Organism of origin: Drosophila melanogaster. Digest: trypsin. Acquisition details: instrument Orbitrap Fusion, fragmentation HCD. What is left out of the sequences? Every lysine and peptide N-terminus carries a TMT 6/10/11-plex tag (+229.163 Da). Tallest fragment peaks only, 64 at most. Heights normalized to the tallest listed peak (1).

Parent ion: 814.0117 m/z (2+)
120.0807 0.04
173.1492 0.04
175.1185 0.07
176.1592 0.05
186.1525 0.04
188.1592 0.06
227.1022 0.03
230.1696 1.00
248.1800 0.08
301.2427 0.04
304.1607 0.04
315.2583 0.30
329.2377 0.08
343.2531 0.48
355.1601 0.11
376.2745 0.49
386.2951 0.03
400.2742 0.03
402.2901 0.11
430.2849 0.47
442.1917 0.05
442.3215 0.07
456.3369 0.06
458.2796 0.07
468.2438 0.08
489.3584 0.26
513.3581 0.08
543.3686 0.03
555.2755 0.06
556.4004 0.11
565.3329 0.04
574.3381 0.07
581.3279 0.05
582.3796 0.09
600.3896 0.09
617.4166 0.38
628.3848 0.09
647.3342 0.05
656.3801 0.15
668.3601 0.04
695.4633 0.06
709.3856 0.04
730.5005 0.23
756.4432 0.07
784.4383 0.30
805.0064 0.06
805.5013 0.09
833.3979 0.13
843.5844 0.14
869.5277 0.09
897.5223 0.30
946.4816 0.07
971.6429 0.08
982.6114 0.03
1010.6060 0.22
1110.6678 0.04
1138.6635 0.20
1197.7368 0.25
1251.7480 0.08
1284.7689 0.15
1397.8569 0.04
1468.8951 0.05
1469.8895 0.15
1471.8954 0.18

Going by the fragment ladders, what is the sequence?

For the precursor at m/z 814.0117 in charge state 2+, the neutral mass is 1626.009 Da.

y ladder from the C-terminus, baseline water + proton = 19.018:
y1 376.2745: +357.2567 = K(+229.16)
y2 489.3584: +113.0839 = L/I
y3 617.4166: +128.0582 = Q
y4 730.5005: +113.0839 = L/I
y5 843.5844: +113.0839 = L/I
y6 971.6429: +128.0585 = Q
y8 1197.7368: +226.0939 = possibly E + P
y9 1284.7689: +87.0321 = S
MH+ minus the last y ion: 342.25 = L/I with the terminal +229.16

b series, read from the N-terminus, beginning at a proton (1.007):
b1 343.2531: +342.2458 = L/I with the terminal +229.16
b2 430.2849: +87.0318 = S
b4 656.3801: +226.0952 = possibly E + P
b5 784.4383: +128.0582 = Q
b6 897.5223: +113.0840 = L/I
b7 1010.6060: +113.0837 = L/I
b8 1138.6635: +128.0575 = Q
b9 1251.7480: +113.0845 = L/I
Gap from the last b ion to MH+ - H2O: 357.26 = K(+229.16)

Together the steps give LS{226.0952}QLLQLK, with each open stretch written as its mass. L is written for L/I.

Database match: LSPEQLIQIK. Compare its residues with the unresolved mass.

The gap of 226.0952 is PE, calculated 226.095.
The whole peptide comes to 1626.012 Da, against 1626.009 measured.

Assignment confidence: near certain
Assignments: 230.17: whole tag; 376.27: y1+; 343.25: b1+; 430.28: b2+; 617.42: y3+; 784.44: b5+; 315.26: a1+; 897.52: b6+; 489.36: y2+; 1197.74: y8+; 730.50: y4+; 1010.61: b7+; 1138.66: b8+; 1284.77: y9+; 656.38: b4+; 843.58: y5+; 402.29: a2+; 355.16: int PEQ; 805.50: precursor-NH3++; 600.39: y3-NH3+; 869.53: a6+; 628.38: a4+; 1251.75: b9+; 971.64: y6+; 468.24: int PEQL; 756.44: a5+; 805.01: precursor-H2O++; 581.33: int PEQLI; 442.19: int SPEQ; 709.39: int PEQLIQ; 1110.67: a8+; 227.10: int PE; 982.61: a7+